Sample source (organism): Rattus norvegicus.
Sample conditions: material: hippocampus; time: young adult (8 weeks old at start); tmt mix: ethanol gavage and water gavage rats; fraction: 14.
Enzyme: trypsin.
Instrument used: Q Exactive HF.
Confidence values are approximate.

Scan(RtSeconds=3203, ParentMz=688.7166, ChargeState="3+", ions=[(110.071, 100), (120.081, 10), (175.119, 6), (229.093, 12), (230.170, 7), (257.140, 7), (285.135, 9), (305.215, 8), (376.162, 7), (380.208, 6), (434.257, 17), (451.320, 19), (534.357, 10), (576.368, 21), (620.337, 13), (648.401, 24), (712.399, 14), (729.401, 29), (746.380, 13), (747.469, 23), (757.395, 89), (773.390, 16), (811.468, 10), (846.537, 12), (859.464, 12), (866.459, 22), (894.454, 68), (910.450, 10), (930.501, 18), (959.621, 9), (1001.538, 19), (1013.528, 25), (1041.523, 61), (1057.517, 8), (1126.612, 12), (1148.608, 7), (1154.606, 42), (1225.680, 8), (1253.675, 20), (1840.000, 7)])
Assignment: [TMTpro]-EWHHFLVVNM[Oxidation]K[TMTpro], probability 99%
PTMs: a TMTpro tag on the N-terminus, oxidation on M10 and a TMTpro tag on K11
Theoretical neutral mass: 2063.1272 Da
Mass error: +0.4 ppm
Bonds covered: 9 of 10
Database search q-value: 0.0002
Measured neutral mass: 2063.128 Da
Residues whose order the peaks leave open: N9-M10
Ions assigned: [(110.071, "Imm-H"), (120.081, "Imm-F"), (257.140, "int. HF-CO"), (285.135, "int. HF"), (305.215, "intact tag"), (434.257, "b1"), (451.320, "y1"), (534.357, "y2-CH4SO"), (620.337, "b2"), (648.401, "y3-CH4SO"), (712.399, "y3"), (729.401, "a3"), (747.469, "y4-CH4SO"), (757.395, "b3"), (811.468, "y4"), (846.537, "y5-CH4SO"), (866.459, "a4"), (894.454, "b4"), (959.621, "y6-CH4SO"), (1013.528, "a5"), (1041.523, "b5"), (1126.612, "a6"), (1154.606, "b6"), (1225.680, "a7"), (1253.675, "b7")]